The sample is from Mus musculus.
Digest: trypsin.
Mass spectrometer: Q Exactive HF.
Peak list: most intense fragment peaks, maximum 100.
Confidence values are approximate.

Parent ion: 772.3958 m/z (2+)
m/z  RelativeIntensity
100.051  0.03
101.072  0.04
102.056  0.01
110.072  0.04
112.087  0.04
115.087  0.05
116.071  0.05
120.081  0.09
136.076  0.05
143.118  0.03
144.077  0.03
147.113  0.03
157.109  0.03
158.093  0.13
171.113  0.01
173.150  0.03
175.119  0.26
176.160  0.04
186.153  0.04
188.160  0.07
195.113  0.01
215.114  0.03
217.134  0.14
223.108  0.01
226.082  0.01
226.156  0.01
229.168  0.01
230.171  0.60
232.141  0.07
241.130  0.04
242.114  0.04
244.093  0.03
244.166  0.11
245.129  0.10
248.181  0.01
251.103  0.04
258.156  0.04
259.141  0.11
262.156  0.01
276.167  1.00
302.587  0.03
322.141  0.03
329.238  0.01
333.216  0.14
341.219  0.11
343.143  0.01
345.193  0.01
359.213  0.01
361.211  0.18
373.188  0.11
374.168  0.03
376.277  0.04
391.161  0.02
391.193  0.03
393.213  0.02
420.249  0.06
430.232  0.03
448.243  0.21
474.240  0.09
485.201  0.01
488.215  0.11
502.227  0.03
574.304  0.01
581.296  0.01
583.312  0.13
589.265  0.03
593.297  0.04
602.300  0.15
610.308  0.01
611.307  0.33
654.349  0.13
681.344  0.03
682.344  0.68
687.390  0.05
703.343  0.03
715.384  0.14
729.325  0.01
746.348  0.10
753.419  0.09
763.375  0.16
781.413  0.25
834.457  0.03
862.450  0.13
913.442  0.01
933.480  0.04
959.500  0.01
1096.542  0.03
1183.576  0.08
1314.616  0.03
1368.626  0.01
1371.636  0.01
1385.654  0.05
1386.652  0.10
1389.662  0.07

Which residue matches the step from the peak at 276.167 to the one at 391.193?
A difference of 115.026 is observed; it matches aspartate (D), residue mass 115.027.

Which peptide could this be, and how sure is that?
(+229.16)-MSYAVPFQDTR [almost certain]

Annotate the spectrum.
276.167 y2, 682.344 b4, 230.171 cleaved tag, 611.307 b3, 175.119 y1, 781.413 b5, 448.243 b2, 361.211 b1, 763.375 y6, 333.216 a1, 217.134 internal-PF-CO, 583.312 a3, 862.450 y7, 158.093 y1-NH3, 654.349 a4, 373.188 y3-H2O, 488.215 internal-PFQD, 259.141 y2-NH3, 245.129 internal-PF, 746.348 y6-NH3, 120.081 Imm-F, 753.419 a5, 1183.576 y10, 420.249 a2, 136.076 Imm-Y, 112.087 Imm-R-NH3, 258.156 y2-H2O, 593.297 b3-H2O, 933.480 y8, 251.103 internal-SY, 101.072 Imm-Q, 322.141 internal-SYA, 502.227 y4-NH3, 143.118 internal-AV-CO, 157.109 y1-H2O, 430.232 b2-H2O, 589.265 internal-PFQDT, 1096.542 y9, 374.168 y3-NH3, 244.093 internal-QD, 391.193 y3, 391.161 internal-FQD, 223.108 internal-SY-CO, 171.113 internal-AV

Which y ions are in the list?
y1, y2, y3, y6, y7, y8, y9 and y10.

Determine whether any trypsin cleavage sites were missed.
The peptide contains none.

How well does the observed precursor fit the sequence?
m/z calculated: 772.3925. Resulting error: +4.3 ppm.

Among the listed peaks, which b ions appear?
b1, b2, b3, b4 and b5.